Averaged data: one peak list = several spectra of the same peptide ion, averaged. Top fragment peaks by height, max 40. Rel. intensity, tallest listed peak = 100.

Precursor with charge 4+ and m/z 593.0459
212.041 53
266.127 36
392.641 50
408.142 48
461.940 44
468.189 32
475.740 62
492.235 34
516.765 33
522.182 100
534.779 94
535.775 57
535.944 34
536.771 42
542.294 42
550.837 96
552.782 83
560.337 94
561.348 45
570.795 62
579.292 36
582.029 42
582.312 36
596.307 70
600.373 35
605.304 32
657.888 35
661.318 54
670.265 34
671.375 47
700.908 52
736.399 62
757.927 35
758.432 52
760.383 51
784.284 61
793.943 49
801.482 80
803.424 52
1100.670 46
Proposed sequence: YEDNFDANSNVSVIIQPTSKK
Assignment confidence: 0.90
Mods: none
Molecular formula: C103H161N27O37
Residues the ladder does not order: Y1-D3, F5-D6, S9-N10, S12-I14, I15-Q16, P17-K21
Marked peaks: 560.34 = y5; 801.48 = y7; 1100.67 = y10; 550.84 = y10^2+; 600.37 = y11^2+; 700.91 = y13^2+; 757.93 = y14^2+; 408.14 = b3; 522.18 = b4; 784.28 = b6; 671.38 = y6-17; 561.35 = y5 M+1; 758.43 = y14^2+ M+1

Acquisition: In terms of species, the sample is from Zea mays. Ions fragmented via CID.